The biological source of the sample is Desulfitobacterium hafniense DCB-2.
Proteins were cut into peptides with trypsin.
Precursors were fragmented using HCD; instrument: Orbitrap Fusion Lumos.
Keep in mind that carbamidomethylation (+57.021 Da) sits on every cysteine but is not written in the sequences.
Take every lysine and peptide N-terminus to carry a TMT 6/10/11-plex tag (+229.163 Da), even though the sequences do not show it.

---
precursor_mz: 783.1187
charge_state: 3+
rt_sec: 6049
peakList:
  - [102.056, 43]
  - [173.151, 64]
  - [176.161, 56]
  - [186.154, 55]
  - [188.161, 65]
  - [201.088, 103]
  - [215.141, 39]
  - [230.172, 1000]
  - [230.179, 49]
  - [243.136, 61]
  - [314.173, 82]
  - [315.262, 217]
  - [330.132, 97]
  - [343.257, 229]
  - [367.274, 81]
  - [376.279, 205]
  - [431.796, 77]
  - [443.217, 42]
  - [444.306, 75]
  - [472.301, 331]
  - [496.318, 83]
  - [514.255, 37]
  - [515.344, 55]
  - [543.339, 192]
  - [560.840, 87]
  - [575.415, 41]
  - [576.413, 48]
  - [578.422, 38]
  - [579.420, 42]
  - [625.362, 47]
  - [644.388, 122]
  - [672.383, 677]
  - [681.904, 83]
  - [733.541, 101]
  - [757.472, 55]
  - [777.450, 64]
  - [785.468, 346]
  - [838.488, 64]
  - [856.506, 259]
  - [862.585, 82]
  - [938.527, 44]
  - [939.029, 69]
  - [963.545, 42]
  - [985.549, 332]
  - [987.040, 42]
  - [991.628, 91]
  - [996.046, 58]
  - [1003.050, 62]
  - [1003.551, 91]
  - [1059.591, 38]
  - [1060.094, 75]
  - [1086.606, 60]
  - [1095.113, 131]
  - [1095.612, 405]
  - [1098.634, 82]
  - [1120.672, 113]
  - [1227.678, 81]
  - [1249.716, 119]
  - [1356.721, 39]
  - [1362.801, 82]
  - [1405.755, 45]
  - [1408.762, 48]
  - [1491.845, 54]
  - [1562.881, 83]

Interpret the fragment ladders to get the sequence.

Since the precursor at m/z 783.1187 has charge 3+, its neutral mass is 2346.334 Da.

y ladder as read from the C-terminus, with water plus a proton (19.018) as the base:
y1 376.279: +357.261 = K(+229.16)
y2 733.541: +357.262 = K(+229.16)
y3 862.585: +129.044 = E
y4 991.628: +129.043 = E
y5 1120.672: +129.044 = E
y6 1249.716: +129.044 = E
y7 1362.801: +113.085 = L/I
y8 1491.845: +129.044 = E
y9 1562.881: +71.036 = A
Delta (MH+ - last y): 784.46 = an open gap

With a proton (1.007) as the starting point, the b ladder from the N-terminus reads:
b1 343.257: +342.250 = L/I with the terminal +229.16
b2 472.301: +129.044 = E
b3 543.339: +71.038 = A
b4 672.383: +129.044 = E
b5 785.468: +113.085 = L/I
b6 856.506: +71.038 = A
b7 985.549: +129.043 = E
b8 1098.634: +113.085 = L/I
b9 1227.678: +129.044 = E
b10 1356.721: +129.043 = E

matched_peptide = IEAEIAELEEEEKK; calculated_mass = 2346.314 Da. These steps cannot tell L from I.

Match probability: 99%
Peak annotations:
  102.056 imm E
  201.088 int EA
  215.141 int EI-CO
  230.172 tag ion
  243.136 int EI
  314.173 int AEI
  315.262 a1
  330.132 int EAE
  343.257 b1
  367.274 y2^2+
  376.279 y1
  431.796 y3^2+
  443.217 int EAEI
  444.306 a2
  472.301 b2
  496.318 y4^2+
  515.344 a3
  543.339 b3
  560.840 y5^2+
  625.362 y6^2+
  644.388 a4
  672.383 b4
  681.904 y7^2+
  733.541 y2
  757.472 a5
  777.450 prec-NH3^3+
  785.468 b5
  838.488 y10^2+
  856.506 b6
  862.585 y3
  938.527 y12^2+
  939.029 y12^2+ isotope
  985.549 b7
  991.628 y4
  1003.050 y13^2+
  1003.551 y13^2+ isotope
  1098.634 b8
  1120.672 y5
  1227.678 b9
  1249.716 y6
  1356.721 b10
  1362.801 y7
  1491.845 y8
  1562.881 y9